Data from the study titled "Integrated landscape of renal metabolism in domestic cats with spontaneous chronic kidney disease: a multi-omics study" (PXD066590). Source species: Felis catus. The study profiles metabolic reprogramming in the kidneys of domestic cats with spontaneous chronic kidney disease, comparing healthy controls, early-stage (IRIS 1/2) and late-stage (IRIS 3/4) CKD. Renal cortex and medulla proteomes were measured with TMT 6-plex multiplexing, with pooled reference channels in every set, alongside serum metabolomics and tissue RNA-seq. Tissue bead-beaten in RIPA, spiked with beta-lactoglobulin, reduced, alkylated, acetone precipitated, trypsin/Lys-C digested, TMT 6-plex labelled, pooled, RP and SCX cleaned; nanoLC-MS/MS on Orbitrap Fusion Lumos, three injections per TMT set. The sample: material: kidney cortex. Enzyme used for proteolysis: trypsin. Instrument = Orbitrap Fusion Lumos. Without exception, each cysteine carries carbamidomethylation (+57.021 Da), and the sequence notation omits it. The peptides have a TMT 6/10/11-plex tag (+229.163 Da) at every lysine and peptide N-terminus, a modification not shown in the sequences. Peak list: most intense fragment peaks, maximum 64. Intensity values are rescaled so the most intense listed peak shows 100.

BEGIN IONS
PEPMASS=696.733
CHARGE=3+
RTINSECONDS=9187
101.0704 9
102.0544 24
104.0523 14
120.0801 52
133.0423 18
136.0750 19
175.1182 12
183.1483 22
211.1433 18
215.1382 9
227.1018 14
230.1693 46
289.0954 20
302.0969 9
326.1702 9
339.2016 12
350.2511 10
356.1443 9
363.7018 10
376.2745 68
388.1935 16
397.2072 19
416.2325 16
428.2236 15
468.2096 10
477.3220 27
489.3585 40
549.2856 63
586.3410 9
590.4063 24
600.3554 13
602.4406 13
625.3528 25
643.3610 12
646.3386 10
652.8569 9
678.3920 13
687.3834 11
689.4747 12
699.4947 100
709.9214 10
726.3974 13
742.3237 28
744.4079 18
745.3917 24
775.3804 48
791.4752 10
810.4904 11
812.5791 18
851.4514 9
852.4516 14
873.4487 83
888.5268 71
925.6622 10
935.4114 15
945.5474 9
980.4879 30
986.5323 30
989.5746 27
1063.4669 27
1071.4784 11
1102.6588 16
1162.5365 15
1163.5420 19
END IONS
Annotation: imm Q (101.0704); imm E (102.0544); imm Y (136.0750); y1 (175.1182); whole tag (230.1693); PLQ internal (339.2016); b2 (416.2325); b4 (586.3410); b5-H2O (625.3528); b5 (643.3610); y5 (678.3920); b6-H2O (726.3974); b6 (744.4079); y6 (791.4752); b7 (873.4487); y7 (888.5268); b8 (986.5323); y8 (989.5746); y9 (1102.6588)
Suggested sequence: ADLGGTEILTPLQVIYR
Confidence in the match: 99%
Competing matches: n/a
Mods: only the fixed ones
Formula: C92[13C]4H159N22[15N]O28
Cleavages seen: 11 of 16
Organism: Felis catus
Measured neutral mass: 2087.177 Da
Order not shown by the fragments: A1-D2, L3-G4, Q13-Y16
Probably co-isolated: FGDPECQVILPLLK (3+, m/z 696.40): y1 (376.2745); y2 (489.3585); b3 (549.2856); y3 (602.4406); b4 (646.3386); y4 (699.4947); b5 (775.3804); y5 (812.5791); y6 (925.6622); b6 (935.4114); b7 (1063.4669); b8 (1162.5365)